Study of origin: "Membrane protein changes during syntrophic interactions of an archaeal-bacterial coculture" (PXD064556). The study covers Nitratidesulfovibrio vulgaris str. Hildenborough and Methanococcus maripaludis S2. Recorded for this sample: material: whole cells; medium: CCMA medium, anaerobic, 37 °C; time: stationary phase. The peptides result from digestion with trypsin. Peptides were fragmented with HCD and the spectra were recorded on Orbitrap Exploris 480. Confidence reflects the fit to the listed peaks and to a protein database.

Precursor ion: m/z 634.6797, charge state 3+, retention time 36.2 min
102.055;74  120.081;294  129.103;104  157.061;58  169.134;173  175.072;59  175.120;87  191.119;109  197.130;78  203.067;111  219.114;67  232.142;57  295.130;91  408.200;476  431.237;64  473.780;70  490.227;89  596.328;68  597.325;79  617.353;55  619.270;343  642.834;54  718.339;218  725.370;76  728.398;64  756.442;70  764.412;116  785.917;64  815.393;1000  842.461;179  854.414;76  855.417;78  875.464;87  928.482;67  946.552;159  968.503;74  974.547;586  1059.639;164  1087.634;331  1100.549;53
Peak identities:
imm(E)	102.055
imm(F)	120.081
int(PV-CO)	169.134
y1	175.120
a2	191.119
int(PV)	197.130
b2	219.114
y2	232.142
y7++	408.200
b7++	431.237
y4	490.227
y5	619.270
y6	718.339
b6	764.412
y13++	785.917
y7	815.393
y14++	842.461
y8	928.482
a8	946.552
b8	974.547
a9	1059.639
b9	1087.634
Shortlist:
* AFIERFPLLPVEEEGR - near certain, 99%
Elemental formula: C88H136N22O25 | Bonds covered: 11 of 15 | From protein: DUF1722 domain-containing protein (DVU_2976, Q726Y0) | Protein positions: 189-204 | Precursor neutral mass: 1901.017 Da | Order not fixed by the main ion series: A1-F2, E4-F6